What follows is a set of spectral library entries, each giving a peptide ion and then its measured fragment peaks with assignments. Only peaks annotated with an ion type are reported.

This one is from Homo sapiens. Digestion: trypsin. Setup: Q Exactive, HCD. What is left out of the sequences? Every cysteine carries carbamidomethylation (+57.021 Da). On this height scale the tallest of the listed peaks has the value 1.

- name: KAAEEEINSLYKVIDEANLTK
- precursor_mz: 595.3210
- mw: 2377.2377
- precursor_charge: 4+
129.102=0.95 y1-H2O
130.086=0.09 y1-NH3
136.076=0.52 immonium Y
147.113=0.17 y1
173.129=0.21 internal-SL-CO
183.113=0.05 b2-NH3
197.128=0.08 internal-LT-H2O
200.139=0.08 b2
201.123=0.17 internal-SL
202.083=0.12 internal-NS
215.139=0.13 internal-LT
228.135=0.09 internal-IN
243.134=0.07 internal-EI
245.077=0.04 internal-DE
248.162=0.21 y2
292.165=0.26 internal-YK
315.166=0.12 internal-INS
361.246=0.07 y3
382.209=0.10 b4-H2O
391.233=0.08 internal-YKV
400.219=0.12 b4
459.176=0.09 internal-AEEE
475.285=0.10 y4
511.251=0.11 b5-H2O
529.263=0.29 b5
546.328=0.15 y5
565.824=0.12 y10²⁺
630.309=0.09 a6
640.292=0.14 b6-H2O
647.360=0.21 y11²⁺
658.303=1.00 b6
675.370=0.22 y6
738.398=0.09 b13²⁺
743.396=0.10 a7
747.414=0.22 y13²⁺
771.391=0.27 b7
790.393=0.40 y7
795.426=0.09 y14-H2O²⁺
795.925=0.15 y14-NH3²⁺
804.434=0.27 y14²⁺
903.476=0.37 y8
1002.553=0.34 y9
1130.632=0.13 y10
1293.688=0.08 y11
Conf.: 99%